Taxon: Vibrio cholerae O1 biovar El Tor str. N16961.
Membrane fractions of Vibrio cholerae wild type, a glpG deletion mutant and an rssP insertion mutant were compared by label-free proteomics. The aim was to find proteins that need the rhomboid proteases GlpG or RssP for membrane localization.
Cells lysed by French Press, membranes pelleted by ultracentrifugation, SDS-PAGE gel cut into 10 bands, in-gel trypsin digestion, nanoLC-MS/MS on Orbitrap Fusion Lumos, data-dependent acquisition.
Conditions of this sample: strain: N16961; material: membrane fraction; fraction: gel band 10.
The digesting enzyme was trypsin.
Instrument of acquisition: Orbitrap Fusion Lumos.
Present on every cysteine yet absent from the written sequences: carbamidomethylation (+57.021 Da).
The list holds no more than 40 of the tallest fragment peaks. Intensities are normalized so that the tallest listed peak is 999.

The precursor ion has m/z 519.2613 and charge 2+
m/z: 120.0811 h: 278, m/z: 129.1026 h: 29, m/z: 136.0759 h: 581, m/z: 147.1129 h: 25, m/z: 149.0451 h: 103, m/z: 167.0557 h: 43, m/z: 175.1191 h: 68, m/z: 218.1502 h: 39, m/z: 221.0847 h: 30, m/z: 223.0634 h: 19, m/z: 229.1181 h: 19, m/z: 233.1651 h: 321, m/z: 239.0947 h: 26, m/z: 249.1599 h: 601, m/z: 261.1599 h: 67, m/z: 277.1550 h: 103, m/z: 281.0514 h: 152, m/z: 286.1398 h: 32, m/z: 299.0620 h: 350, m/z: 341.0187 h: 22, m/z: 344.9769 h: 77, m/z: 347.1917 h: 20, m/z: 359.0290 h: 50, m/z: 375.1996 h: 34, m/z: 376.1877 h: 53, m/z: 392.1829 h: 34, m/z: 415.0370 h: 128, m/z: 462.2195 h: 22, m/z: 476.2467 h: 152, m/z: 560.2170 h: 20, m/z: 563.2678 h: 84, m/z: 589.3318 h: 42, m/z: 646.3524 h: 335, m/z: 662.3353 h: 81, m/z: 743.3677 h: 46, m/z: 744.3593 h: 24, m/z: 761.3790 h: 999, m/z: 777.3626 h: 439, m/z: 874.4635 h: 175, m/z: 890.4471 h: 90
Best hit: FLDVTDEAK (confidence 99%)
Theoretical neutral mass: 1036.5077 Da
Share of listed intensity explained: 27%
Bond coverage: 8 of 8
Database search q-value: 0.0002
Protein's organism: Vibrio cholerae
Peak annotations: 120.0811 immonium F, 129.1026 y1-H2O, 147.1129 y1, 218.1502 y2, 233.1651 a2, 261.1599 b2, 347.1917 y3, 376.1877 b3, 462.2195 y4, 563.2678 y5, 662.3353 y6, 777.3626 y7, 890.4471 y8
Probable co-eluting peptide: YLDGLTAER (2+, m/z 519.27): 175.1191 y1, 277.1550 b2, 375.1996 y3, 392.1829 b3, 476.2467 y4, 589.3318 y5, 646.3524 y6, 761.3790 y7, 874.4635 y8